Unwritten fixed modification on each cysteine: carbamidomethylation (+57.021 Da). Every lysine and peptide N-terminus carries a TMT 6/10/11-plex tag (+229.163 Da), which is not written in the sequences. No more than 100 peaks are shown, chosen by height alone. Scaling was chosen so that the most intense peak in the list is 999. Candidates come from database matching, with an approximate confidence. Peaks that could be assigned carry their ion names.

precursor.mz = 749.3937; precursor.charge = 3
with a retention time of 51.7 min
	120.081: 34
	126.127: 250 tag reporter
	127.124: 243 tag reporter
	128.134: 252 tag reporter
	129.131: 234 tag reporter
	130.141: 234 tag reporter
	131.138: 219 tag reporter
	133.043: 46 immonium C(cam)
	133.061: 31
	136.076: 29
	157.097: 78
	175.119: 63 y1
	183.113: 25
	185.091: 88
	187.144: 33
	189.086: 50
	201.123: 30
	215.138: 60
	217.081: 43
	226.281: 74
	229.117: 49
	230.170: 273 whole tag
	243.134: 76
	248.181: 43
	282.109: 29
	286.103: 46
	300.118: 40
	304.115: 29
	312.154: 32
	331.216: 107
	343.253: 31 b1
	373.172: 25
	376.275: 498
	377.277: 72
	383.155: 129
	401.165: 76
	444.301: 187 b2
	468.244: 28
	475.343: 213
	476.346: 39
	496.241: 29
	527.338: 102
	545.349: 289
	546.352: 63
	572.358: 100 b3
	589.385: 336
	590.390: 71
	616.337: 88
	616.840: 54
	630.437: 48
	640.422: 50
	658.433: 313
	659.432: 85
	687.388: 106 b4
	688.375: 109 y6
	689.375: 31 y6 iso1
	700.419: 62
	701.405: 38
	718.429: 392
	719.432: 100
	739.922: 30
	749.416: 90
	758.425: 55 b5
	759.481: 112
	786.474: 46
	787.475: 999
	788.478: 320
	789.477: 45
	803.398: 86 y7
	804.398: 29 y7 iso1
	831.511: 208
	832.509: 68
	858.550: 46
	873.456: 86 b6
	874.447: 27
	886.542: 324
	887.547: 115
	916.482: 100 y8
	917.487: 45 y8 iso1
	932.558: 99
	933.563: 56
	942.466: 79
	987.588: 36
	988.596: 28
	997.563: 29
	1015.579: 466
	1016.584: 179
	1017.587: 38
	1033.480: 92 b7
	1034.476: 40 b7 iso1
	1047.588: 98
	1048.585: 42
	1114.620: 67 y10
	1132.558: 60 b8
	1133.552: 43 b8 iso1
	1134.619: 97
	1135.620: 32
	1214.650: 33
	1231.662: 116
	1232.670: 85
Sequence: LTQN[+0.9840]ADCVVVLDNTALNR
Match confidence: 0.90
Other contenders: none in contention
Modifications: deamidation on N4 | Elemental formula: C91[13C]4H161N26[15N]O33S | Theoretical neutral mass: 2245.1575 Da | Matched intensity: 27% | Bonds covered: 12 of 17 | Neutral mass: 2245.159 Da

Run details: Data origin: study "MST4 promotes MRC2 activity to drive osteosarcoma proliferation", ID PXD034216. Biological source: Homo sapiens. Sample conditions: strain: SaOS-2; material: osteosarcoma cells; tmt mix: MST4 overexpression and empty vector control, three replicates each. Peptides were generated by digestion with trypsin. Instrument: Orbitrap Fusion; fragmentation: HCD.